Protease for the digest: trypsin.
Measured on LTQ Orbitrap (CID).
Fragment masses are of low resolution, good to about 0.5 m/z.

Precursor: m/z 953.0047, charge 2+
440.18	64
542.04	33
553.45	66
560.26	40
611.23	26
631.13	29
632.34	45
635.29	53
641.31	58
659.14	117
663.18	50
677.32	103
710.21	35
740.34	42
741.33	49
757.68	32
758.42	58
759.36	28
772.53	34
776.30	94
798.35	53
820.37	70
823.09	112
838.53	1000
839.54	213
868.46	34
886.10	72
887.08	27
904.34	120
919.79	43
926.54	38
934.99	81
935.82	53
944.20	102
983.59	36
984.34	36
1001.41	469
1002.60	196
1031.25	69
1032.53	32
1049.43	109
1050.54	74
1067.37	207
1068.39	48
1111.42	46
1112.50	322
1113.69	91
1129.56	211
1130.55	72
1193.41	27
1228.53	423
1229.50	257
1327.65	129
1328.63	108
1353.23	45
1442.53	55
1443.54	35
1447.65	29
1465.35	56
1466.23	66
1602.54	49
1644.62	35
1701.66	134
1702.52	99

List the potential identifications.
{"IFTTDVVQYPGMIHVGK": "high, 99%"}

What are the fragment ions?
440.18 (y4), 560.26 (b5-H2O), 659.14 (b6-H2O), 677.32 (b6), 741.33 (y7), 758.42 (b7-H2O), 759.36 (b7-H2O isotope), 772.53 (y14²⁺), 776.30 (b7), 820.37 (y8-H2O), 823.09 (y15²⁺), 838.53 (y8), 839.54 (y8 isotope), 904.34 (b8), 944.20 (parent-H2O²⁺), 1001.41 (y9), 1002.60 (y9 isotope), 1049.43 (b9-H2O), 1067.37 (b9), 1068.39 (b9 isotope), 1111.42 (y10-H2O), 1112.50 (y10-NH3), 1113.69 (y10-NH3 isotope), 1129.56 (y10), 1130.55 (y10 isotope), 1228.53 (y11), 1229.50 (y11 isotope), 1327.65 (y12), 1328.63 (y12 isotope), 1442.53 (y13), 1443.54 (y13 isotope), 1447.65 (b13-H2O), 1644.62 (y15), 1701.66 (b15), 1702.52 (b15 isotope)

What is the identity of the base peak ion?
The peak at m/z 838.53 is assigned to y8, which represents the last 8 residues (PGMIHVGK), charge 1+.